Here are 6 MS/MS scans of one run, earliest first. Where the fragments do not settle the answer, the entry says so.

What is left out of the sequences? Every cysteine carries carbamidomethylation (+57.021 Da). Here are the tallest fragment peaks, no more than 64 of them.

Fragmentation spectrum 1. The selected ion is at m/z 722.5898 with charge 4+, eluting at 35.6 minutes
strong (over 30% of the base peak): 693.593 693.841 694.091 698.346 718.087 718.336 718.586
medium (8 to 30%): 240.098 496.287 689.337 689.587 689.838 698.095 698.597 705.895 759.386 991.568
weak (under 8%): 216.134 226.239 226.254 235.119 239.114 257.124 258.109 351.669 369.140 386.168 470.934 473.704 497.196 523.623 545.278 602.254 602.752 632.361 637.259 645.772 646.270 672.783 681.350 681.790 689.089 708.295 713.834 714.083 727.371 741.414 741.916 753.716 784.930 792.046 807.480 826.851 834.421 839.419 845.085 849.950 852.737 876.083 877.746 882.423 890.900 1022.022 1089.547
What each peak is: 239.114 is b2-H2O, 240.098 is b2-NH3, 257.124 is b2, 369.140 is b3-NH3, 386.168 is b3, 473.704 is b8-H2O++, 496.287 is y10-H3PO4++, 497.196 is b4-NH3, 545.278 is y10++, 602.254 is b10-H2O++, 602.752 is b10-NH3++, 632.361 is y13-H3PO4++, 645.772 is b11-H2O++, 646.270 is b11-NH3++, 681.350 is y13++, 698.095 is prec-H3PO4++++, 698.346 is prec-H3PO4++++ isotope, 698.597 is prec-H3PO4++++ 2nd isotope, 705.895 is y14-H3PO4++, 708.295 is int(PHTDQE), 718.087 is prec-H2O++++, 718.336 is prec-NH3++++, 718.586 is prec-NH3++++ isotope, 741.414 is y15-H3PO4++, 741.916 is y15-H3PO4++ isotope, 784.930 is y16-H3PO4++, 792.046 is y22+++, 807.480 is y8-H3PO4, 826.851 is b15-H2O++, 877.746 is y24+++, 890.900 is b16-H2O++, 991.568 is y10-H3PO4, 1089.547 is y10
Candidate: QQEQPHTDQESAFGSKPSPARPVS[+79.9663]AK
Probability correct: 45%
Also possible: QQEQPHTDQESAFGSKPS[+79.9663]PARPVSAK (confidence 45%)

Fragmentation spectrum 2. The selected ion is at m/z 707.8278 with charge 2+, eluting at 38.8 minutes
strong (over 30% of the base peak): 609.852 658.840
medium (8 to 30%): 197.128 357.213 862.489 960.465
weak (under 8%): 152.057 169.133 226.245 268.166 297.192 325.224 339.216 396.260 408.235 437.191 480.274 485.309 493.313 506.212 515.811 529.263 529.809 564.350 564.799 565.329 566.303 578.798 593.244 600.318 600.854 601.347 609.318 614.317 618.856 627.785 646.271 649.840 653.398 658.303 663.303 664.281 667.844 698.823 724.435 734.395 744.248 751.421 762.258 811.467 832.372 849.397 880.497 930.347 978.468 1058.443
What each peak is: 169.133 is int(PV-CO), 197.128 is int(PV), 268.166 is int(PVA), 297.192 is int(PAK), 325.224 is int(KPV), 339.216 is b3-H3PO4, 357.213 is y4, 396.260 is int(AKPV), 437.191 is b3, 485.309 is y5, 493.313 is int(PAKPV), 506.212 is b4-H3PO4, 529.263 is b10-H3PO4++, 564.350 is int(PAKPVA), 578.798 is b11-H3PO4++, 593.244 is b5-H3PO4, 614.317 is b12-H3PO4++, 627.785 is b11++, 653.398 is y7, 658.840 is prec-H3PO4++, 663.303 is b12++, 664.281 is b6-H3PO4, 698.823 is prec-H2O++, 724.435 is y8, 744.248 is b6-H2O, 762.258 is b6, 811.467 is y9, 832.372 is b8-H3PO4, 930.347 is b8, 960.465 is b9-H3PO4, 978.468 is y10, 1058.443 is b9
Candidate: S[+79.9663]RLS[+79.9663]SAPAKPVAA
Probability correct: 98%
Precursor error: -0.6 ppm | Intensity explained: 75% | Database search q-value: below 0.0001

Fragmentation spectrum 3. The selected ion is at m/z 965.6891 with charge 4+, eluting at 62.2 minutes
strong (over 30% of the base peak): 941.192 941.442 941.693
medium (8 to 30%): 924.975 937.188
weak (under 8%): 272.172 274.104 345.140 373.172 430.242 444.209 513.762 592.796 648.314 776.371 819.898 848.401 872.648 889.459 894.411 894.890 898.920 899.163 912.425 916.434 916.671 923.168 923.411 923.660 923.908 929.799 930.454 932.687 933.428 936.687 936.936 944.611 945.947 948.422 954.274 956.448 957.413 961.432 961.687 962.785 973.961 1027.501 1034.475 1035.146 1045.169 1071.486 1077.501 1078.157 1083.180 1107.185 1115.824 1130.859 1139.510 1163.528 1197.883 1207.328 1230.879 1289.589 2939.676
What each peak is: 272.172 is y2, 274.104 is int(ASD), 345.140 is int(SEQ), 373.172 is b4, 430.242 is y4, 444.209 is b5, 513.762 is y9++, 592.796 is y11++, 648.314 is y6, 776.371 is y7, 819.898 is y16-H3PO4++, 889.459 is y8, 916.434 is y17-H2O++, 924.975 is y18-H3PO4++, 941.192 is prec-H3PO4++++, 941.442 is prec-H3PO4++++ isotope, 941.693 is prec-H3PO4++++ 2nd isotope, 957.413 is b19++, 961.432 is prec-NH3++++, 961.687 is prec-NH3++++ isotope, 973.961 is y18++, 1034.475 is y29+++, 1115.824 is y31+++, 1139.510 is y32+++, 1289.589 is b26-H3PO4++
Candidate: VASDAADESEHSSEQGQGKPLANS[+79.9663]LSSAHLQSMGTPR
Probability correct: 45%
Also possible: VASDAADESEHSSEQGQGKPLANSLS[+79.9663]SAHLQSMGTPR (confidence 40%)

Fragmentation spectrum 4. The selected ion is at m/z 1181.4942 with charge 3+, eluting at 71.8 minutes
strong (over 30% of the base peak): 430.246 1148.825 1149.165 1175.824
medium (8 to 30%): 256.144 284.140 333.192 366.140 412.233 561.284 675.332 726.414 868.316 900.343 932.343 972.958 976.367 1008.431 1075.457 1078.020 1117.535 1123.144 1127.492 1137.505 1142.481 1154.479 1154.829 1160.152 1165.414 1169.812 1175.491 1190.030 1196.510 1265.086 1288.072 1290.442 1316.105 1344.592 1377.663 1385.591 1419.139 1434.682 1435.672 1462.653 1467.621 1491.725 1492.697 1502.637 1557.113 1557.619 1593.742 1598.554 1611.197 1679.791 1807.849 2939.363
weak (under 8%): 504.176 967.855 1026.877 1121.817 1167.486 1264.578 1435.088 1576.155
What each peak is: 256.144 is int(PW-CO), 284.140 is int(PW), 333.192 is y2, 412.233 is y3-H2O, 430.246 is y3, 504.176 is b5-H2O, 561.284 is y4, 675.332 is y5, 868.316 is b17++, 932.343 is b18++, 972.958 is y17++, 1078.020 is y19++, 1117.535 is y9, 1148.825 is prec-H3PO4+++, 1149.165 is prec-H3PO4+++ isotope, 1160.152 is prec-CH4SO+++, 1175.491 is prec-H2O+++, 1175.824 is prec-NH3+++, 1190.030 is y21++, 1290.442 is b14-H3PO4, 1377.663 is y11, 1385.591 is b28-H3PO4++, 1434.682 is y12, 1467.621 is y27++, 1491.725 is y13, 1502.637 is y28-NH3++, 1557.113 is b30++, 1557.619 is b30++ isotope, 1598.554 is b16, 1679.791 is y15, 1807.849 is y16
Candidate: GTM[+15.9949]SESSCGGGHGS[+79.9663]PIHQSTGGPYNNTINMPWK
Probability correct: 85%
Precursor error: +3.4 ppm | Intensity explained: 67% | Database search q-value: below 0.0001

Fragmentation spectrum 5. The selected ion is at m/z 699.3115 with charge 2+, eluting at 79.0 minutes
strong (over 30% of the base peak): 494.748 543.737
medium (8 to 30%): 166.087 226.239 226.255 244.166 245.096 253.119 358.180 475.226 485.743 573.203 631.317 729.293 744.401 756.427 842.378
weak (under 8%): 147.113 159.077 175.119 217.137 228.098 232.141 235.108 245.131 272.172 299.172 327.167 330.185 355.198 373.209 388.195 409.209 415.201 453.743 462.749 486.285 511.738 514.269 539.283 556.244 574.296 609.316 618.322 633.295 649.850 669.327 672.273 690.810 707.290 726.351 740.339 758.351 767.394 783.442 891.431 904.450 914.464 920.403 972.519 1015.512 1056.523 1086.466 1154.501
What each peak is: 175.119 is y1, 232.141 is y2, 245.096 is int(PM[+15.9949]), 358.180 is int(PM[+15.9949]L), 388.195 is y4-H3PO4, 409.209 is b4, 415.201 is int(PM[+15.9949]LG), 475.226 is y5-H3PO4, 494.748 is y10-H3PO4++, 511.738 is y10-CH4SO++, 514.269 is int(PM[+15.9949]LGV), 543.737 is y10++, 556.244 is b5, 573.203 is y5, 574.296 is y6-H3PO4, 631.317 is y7-H3PO4, 669.327 is b6, 672.273 is y6, 726.351 is b7, 729.293 is y7, 744.401 is y8-H3PO4, 842.378 is y8, 891.431 is y9-H3PO4, 1086.466 is y10
Candidate: [-17.0265]-QTVPM[+15.9949]LGVSSS[+79.9663]GR
Probability correct: 55%
Also possible: [-17.0265]-QTVPM[+15.9949]LGVSS[+79.9663]SGR (confidence 30%); [-17.0265]-QTVPM[+15.9949]LGVS[+79.9663]SSGR (confidence 10%)

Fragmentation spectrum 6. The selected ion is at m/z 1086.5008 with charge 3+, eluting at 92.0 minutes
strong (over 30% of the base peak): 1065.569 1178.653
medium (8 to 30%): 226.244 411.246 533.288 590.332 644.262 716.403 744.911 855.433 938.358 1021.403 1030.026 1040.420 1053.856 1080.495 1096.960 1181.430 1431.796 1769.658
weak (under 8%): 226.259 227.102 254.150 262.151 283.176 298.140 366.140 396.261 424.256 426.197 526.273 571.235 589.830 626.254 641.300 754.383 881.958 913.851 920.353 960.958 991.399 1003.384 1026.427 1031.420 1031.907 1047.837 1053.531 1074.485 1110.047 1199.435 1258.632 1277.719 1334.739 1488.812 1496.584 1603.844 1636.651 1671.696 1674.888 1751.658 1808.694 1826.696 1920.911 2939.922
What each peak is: 227.102 is int(PE), 254.150 is int(PGV), 298.140 is int(PEA), 411.246 is y3, 526.273 is y4, 533.288 is y9++, 571.235 is int(PEASAD), 589.830 is y10++, 590.332 is y10++ isotope, 641.300 is y5, 644.262 is b6-H3PO4, 716.403 is y13++, 744.911 is y14++, 754.383 is y6, 855.433 is y7, 913.851 is b17++, 920.353 is b8-H2O, 938.358 is b8, 1021.403 is b9-H2O, 1030.026 is y20++, 1031.420 is b20-H2O++, 1031.907 is b20-NH3++, 1040.420 is b20++, 1065.569 is y9, 1080.495 is prec-H2O+++, 1096.960 is b21++, 1110.047 is y21++, 1178.653 is y10, 1181.430 is b10-H2O, 1199.435 is b10, 1258.632 is y24++, 1277.719 is y11, 1334.739 is y12, 1431.796 is y13, 1488.812 is y14, 1496.584 is b13, 1603.844 is y15, 1671.696 is b16-H3PO4, 1674.888 is y16, 1751.658 is b16-H2O, 1769.658 is b16, 1808.694 is b17-H2O, 1826.696 is b17
Candidate: ESDRSS[+79.9663]PVTCPEASADGPGVLPITIDDHVR
Probability correct: 70%
Also possible: ES[+79.9663]DRSSPVTCPEASADGPGVLPITIDDHVR (confidence 15%); ESDRS[+79.9663]SPVTCPEASADGPGVLPITIDDHVR (confidence 15%)

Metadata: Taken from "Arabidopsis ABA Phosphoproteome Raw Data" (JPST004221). In terms of species, the sample is from Arabidopsis thaliana. Phosphopeptides enriched by HAMMOC (hydroxy acid-modified metal oxide chromatography); label-free quantification by data-dependent acquisition on a Q Exactive. Recorded for this sample: strain: Col-0; genotype: wild type; material: shoot; treatment: abscisic acid (ABA); dose: 50 µM; time: 90 min; extract: phosphopeptide enrichment (HAMMOC). For digestion, trypsin was used. The measurements used Q Exactive as the mass spectrometer and HCD for fragmentation.